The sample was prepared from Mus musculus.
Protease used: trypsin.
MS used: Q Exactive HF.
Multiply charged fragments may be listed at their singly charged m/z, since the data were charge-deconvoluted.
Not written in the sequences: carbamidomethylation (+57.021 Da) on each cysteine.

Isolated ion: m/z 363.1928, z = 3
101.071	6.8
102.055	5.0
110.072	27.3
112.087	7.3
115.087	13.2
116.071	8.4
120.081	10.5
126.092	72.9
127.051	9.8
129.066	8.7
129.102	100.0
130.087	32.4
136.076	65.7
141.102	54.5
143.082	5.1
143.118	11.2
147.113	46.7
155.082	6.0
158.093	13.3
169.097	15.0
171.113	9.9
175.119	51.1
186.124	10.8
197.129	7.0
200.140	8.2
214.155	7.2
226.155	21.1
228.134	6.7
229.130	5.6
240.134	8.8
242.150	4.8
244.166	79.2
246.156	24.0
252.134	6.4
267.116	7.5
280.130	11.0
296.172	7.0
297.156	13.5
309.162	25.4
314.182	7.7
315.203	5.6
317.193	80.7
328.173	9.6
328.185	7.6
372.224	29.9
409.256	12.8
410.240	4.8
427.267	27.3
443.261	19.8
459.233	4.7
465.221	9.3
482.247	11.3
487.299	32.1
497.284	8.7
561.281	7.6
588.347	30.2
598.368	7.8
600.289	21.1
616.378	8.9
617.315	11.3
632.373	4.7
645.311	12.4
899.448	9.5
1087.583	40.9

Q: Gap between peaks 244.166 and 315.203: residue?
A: Taking the difference yields 71.037, in agreement with alanine (A), residue mass 71.037.

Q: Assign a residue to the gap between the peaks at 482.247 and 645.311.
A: The spacing comes out at 163.064. That corresponds to tyrosine (Y), residue mass 163.063.

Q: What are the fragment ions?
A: y(1) +K 147.11; y(2) +P 244.17; y(3) +A 315.20; y(4) +G 372.22; y(5) +A 443.26; b(3) +GNR 328.17; b(5) +PG 482.25; b(6) +Y 645.31; y(1)-H2O 129.10; y(1)-NH3 130.09; y(2)-H2O 226.16; b(5)-NH3 465.22; a(6) 617.32; int AGAP 297.16; immonium R-NH3 112.09; immonium Y 136.08

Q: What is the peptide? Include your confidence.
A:
#1 GNRPGYAGAPK, 99%

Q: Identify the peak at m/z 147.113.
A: The peak at m/z 147.113 is y(1): the last residue (K), charge 1+.